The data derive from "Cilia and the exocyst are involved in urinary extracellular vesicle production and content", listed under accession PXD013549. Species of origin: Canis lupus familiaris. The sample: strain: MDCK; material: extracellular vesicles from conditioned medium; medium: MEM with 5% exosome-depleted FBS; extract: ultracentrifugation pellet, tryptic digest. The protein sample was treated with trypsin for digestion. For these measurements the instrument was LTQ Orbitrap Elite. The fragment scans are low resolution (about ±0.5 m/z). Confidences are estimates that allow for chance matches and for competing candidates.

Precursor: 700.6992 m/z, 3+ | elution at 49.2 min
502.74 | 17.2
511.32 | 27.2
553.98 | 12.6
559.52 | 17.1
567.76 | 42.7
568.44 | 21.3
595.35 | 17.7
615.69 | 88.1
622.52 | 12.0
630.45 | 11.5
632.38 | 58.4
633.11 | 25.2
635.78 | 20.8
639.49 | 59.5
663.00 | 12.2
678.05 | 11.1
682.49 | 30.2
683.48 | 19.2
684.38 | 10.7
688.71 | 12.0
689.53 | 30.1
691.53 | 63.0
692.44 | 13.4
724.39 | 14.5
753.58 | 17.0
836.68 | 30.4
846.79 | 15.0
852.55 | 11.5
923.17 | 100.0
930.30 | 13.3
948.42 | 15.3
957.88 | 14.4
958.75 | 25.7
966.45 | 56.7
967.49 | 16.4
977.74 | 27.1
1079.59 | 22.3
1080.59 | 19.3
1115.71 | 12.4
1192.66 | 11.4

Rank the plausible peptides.
1. NADKHKDVIINQEGEYVK [99%]

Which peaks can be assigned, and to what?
[(511.32, "b9^2"), (567.76, "b10^2"), (595.35, "y5"), (639.49, "y16^3"), (663.00, "y17^3"), (724.39, "y6"), (753.58, "b13^2"), (836.68, "y14^2"), (846.79, "b15^2"), (852.55, "y7"), (948.42, "y8-H2O"), (966.45, "y8"), (967.49, "y8 iso1"), (977.74, "b17^2"), (1079.59, "y9"), (1080.59, "y9 iso1"), (1192.66, "y10")]

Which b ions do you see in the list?
b9, b10, b13, b15 and b17.

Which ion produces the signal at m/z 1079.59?
m/z 1079.59 = y9; the last 9 residues (INQEGEYVK), charge 1+.

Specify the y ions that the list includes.
y5, y6, y7, y8, y9, y10, y14, y16 and y17.